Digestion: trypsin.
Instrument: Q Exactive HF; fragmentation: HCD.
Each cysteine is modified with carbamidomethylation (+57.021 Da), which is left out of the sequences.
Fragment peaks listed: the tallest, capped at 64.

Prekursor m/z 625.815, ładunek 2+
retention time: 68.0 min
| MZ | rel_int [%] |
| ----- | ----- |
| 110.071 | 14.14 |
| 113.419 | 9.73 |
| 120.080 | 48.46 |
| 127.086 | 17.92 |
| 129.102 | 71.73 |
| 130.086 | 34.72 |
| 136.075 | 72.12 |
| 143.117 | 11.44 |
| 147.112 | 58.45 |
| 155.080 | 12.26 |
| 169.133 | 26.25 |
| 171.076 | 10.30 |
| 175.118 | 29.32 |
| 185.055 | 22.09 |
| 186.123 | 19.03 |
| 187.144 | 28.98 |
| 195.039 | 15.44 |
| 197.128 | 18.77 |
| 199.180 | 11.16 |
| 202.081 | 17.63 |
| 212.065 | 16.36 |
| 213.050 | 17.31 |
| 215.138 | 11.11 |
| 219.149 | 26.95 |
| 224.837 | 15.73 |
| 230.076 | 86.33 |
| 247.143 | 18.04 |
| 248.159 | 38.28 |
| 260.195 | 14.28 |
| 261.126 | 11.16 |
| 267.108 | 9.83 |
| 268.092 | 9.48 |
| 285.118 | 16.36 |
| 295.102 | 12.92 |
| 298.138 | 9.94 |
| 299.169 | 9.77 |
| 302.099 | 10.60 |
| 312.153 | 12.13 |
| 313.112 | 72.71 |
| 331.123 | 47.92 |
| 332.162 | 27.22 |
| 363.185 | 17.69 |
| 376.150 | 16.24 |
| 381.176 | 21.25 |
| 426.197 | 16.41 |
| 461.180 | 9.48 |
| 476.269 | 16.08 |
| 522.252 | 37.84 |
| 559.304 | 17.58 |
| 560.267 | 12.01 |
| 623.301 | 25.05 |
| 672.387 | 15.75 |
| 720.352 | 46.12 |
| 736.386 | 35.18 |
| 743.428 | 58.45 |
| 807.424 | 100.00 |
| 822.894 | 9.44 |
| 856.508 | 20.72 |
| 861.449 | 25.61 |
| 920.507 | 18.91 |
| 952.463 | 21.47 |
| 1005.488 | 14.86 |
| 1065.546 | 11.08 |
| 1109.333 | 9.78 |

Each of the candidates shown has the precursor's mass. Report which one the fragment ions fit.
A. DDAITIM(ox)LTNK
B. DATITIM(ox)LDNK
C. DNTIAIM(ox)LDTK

C - DNTIAIM(ox)LDTK.

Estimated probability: 0.90
Fragment matches:
129.102: y1-H2O
130.086: y1-NH3
147.112: y1
187.144: int TI-CO
197.128: int TI-H2O
202.081: a2
212.065: b2-H2O
213.050: b2-NH3
215.138: int TI
230.076: b2
248.159: y2
261.126: int IM(ox)
312.153: y5++
313.112: b3-H2O
331.123: b3
332.162: int AIM(ox)
363.185: y3
376.150: int M(ox)LD
426.197: b4-H2O
476.269: y4
559.304: y5-CH4SO
623.301: y5
672.387: y6-CH4SO
736.386: y6
743.428: y7-CH4SO
807.424: y7
856.508: y8-CH4SO
920.507: y8